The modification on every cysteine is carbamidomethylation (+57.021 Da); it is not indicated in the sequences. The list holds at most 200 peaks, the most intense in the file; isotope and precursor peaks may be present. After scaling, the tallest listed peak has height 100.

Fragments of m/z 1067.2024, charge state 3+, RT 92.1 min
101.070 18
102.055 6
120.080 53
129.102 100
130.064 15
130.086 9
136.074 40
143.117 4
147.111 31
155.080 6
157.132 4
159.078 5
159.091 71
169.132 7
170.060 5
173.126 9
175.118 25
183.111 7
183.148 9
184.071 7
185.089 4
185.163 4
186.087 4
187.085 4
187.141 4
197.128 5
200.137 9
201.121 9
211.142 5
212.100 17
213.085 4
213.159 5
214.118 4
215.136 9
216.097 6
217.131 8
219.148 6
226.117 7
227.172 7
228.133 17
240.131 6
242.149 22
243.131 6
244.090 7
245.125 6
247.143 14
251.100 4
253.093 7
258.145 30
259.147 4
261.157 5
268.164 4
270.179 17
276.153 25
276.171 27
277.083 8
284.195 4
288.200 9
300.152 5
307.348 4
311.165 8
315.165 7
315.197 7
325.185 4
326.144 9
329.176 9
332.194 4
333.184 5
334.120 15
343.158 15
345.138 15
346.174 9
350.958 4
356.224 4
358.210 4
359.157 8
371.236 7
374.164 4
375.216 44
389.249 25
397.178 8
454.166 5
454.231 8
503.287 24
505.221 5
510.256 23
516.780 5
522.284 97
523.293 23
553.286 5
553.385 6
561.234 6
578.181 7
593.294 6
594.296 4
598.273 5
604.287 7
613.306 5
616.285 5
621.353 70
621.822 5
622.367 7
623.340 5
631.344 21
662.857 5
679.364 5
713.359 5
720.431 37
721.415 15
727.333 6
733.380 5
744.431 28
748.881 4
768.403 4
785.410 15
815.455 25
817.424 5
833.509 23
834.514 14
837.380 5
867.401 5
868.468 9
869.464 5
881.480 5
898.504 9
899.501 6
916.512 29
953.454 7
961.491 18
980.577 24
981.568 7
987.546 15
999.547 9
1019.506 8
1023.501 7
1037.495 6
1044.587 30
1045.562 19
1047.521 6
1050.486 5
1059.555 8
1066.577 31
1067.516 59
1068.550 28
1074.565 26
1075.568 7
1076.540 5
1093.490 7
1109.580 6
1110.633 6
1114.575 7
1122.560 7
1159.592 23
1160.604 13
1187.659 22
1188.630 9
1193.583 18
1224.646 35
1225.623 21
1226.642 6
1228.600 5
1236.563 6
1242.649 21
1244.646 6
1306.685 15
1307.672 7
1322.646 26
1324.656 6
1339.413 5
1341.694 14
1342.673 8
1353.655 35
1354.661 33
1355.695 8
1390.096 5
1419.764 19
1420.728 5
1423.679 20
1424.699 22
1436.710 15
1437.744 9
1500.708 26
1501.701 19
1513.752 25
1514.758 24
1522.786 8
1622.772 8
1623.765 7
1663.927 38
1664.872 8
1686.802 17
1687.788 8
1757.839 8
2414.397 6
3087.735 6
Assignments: [(147.111, "y_1"), (276.153, "y_2"), (375.216, "y_3"), (522.284, "y_4"), (621.353, "y_5"), (720.431, "y_6"), (833.509, "y_7"), (980.577, "y_8"), (1224.646, "y_10"), (1353.655, "y_11"), (1500.708, "y_12"), (1686.802, "y_13"), (1757.839, "y_14"), (276.171, "b_2"), (389.249, "b_3"), (785.410, "b_7"), (898.504, "b_8"), (999.547, "b_9"), (1114.575, "b_10"), (1242.649, "b_11"), (621.822, "b_11²⁺"), (1341.694, "b_12"), (129.102, "y_1-H2O"), (130.086, "y_1-NH3"), (258.145, "y_2-H2O"), (130.064, "y_2-NH3²⁺"), (1436.710, "y_12-CH4SO"), (371.236, "b_3-H2O"), (768.403, "b_7-NH3"), (881.480, "b_8-NH3"), (981.568, "b_9-H2O"), (1225.623, "b_11-NH3"), (613.306, "b_11-NH3²⁺"), (1324.656, "b_12-NH3"), (713.359, "b_13-NH3²⁺"), (748.881, "b_14-NH3²⁺"), (325.185, "int LPN"), (326.144, "int PNN"), (329.176, "int QVT"), (343.158, "int DQV"), (345.138, "int TDQ"), (397.178, "int PNNA"), (505.221, "int DEFL"), (101.070, "imm Q"), (102.055, "imm E"), (120.080, "imm F"), (159.091, "imm W"), (259.147, "y_2-H2O iso1"), (834.514, "y_7 iso1"), (899.501, "b_8 iso1"), (1354.661, "y_11 iso1"), (1501.701, "y_12 iso1")]
Assignment: FKLPNNALTDQVTAWM[+15.9949]EDEFLVVFVEK, 99%
Modifications: oxidation on M16 | Elemental formula: C148H223N33O44S | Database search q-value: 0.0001 | Protein's organism: Arabidopsis thaliana | Order not shown by the fragments: F1-K2, P4-A7, D18-E19
Probable second peptide in the scan: QTELPFLLAVEDVFSITGR, charge 2, m/z 1068.08; its peaks: y_1 175.118, y_3 333.184, y_9 1023.501, y_12 1306.685, y_13 1419.764

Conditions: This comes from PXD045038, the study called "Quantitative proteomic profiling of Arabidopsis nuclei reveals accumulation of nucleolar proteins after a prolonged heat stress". Species of origin: Arabidopsis thaliana. The study asks how heat stress changes the nuclear proteome of Arabidopsis seedlings. Nuclei were isolated from 15-day-old Col-0 seedlings at 22 °C, after 37 °C for 4 h or 24 h, and after 24 h recovery at 22 °C, with three biological replicates each, and analysed by label-free quantification. Conditions of this sample: strain: Col-0; material: seedling nuclei; time: 15-day-old seedlings; medium: MS medium with 1% sucrose; extract: nuclear protein extract. The digesting enzyme was trypsin. The mass spectrometer used for acquisition was Q Exactive Plus.